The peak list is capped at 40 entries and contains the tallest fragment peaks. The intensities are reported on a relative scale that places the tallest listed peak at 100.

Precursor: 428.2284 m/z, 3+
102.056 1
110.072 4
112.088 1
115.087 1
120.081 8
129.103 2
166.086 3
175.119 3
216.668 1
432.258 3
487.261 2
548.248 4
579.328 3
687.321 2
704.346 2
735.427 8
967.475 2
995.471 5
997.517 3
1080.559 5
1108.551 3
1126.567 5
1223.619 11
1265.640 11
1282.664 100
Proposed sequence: REFDRFGSIR (confidence 99%)
Modifications: none; Molecular formula: C56H87N19O16; Theoretical neutral mass: 1281.6578 Da; Explained intensity: 82%; Cleavages seen: 7 of 9; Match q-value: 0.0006; Protein: Putative RNA-binding protein 15B (RBM15B, Q8NDT2); Position in protein: 436-445; Taxon: Homo sapiens
Identified fragments:
102.056	imm E
112.088	imm R-NH3
120.081	imm F
175.119	y1+
432.258	y4+
548.248	b4+
579.328	y5+
687.321	b5-NH3+
704.346	b5+
735.427	y6+
967.475	a8+
995.471	b8+
997.517	y8+
1080.559	a9+
1108.551	b9+
1126.567	y9+
1282.664	precursor+

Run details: Taxonomy: Homo sapiens. The sample: extract: MHC class I immunoprecipitated peptides. Undigested sample; no protease applied. The spectra were recorded on orbitrap.